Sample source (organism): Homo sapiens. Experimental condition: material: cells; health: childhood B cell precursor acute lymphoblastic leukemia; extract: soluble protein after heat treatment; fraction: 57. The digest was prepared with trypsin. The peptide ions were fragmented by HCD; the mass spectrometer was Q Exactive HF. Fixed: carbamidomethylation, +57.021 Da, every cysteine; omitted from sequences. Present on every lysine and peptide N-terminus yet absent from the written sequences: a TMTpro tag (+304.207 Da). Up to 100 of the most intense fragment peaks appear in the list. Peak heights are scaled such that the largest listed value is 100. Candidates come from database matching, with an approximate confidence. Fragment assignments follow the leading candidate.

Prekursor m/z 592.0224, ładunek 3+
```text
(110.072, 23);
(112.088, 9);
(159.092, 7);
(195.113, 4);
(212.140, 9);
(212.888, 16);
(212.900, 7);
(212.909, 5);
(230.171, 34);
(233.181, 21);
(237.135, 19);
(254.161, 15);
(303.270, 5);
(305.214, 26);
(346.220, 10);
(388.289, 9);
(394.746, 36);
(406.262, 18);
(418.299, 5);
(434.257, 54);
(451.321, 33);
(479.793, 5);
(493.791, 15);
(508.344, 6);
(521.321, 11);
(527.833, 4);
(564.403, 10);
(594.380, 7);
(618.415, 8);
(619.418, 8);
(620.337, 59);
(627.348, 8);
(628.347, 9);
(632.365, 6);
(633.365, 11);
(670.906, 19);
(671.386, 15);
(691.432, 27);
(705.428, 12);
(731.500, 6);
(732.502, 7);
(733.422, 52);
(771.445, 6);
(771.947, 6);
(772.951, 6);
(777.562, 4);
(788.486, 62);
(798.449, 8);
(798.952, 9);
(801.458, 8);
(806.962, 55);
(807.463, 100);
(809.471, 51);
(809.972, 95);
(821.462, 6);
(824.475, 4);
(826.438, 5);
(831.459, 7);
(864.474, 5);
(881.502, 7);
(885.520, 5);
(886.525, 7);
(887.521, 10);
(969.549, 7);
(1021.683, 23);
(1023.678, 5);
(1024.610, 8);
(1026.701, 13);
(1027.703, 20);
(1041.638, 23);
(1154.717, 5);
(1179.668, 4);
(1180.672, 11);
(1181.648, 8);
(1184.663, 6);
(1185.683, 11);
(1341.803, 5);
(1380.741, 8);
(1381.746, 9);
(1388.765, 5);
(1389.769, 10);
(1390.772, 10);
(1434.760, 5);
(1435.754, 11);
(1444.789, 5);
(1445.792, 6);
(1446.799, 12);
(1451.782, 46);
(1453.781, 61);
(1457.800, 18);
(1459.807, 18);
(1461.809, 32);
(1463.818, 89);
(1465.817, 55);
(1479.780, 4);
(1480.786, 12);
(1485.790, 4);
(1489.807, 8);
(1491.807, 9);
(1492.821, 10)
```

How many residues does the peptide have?
Residue count: 9.

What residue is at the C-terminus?
That is lysine (K).

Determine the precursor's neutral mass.
It is 1773.045 Da, since (m/z − 1.00728) × 3 gives that value.

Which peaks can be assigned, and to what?
y1+ (451.321); y2+ (594.380); y3+ (691.432); y3++ (346.220); y4+ (788.486); y4++ (394.746); y6+ (1041.638); y6++ (521.321); y7+ (1154.717); y8++ (670.906); b1+ (434.257); b2+ (620.337); b3+ (733.422); b5++ (493.791); b7+ (1180.672); y6-NH3+ (1024.610); b5-NH3+ (969.549); a1+ (406.262); a3+ (705.428); imm. R-NH3 (112.088); imm. W (159.092); intact tag (305.214)

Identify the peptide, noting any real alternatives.
EWIPRPPE[Methyl]K (prob. 90%)

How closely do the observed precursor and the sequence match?
The expected m/z is 592.0218, making the error +1.1 ppm.

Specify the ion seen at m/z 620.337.
That peak, m/z 620.337, is b2+: the first 2 residues (EW), charge 1+.

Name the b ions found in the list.
b1, b2, b3, b5 and b7.

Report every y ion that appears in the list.
y1, y2, y3, y4, y6, y7 and y8.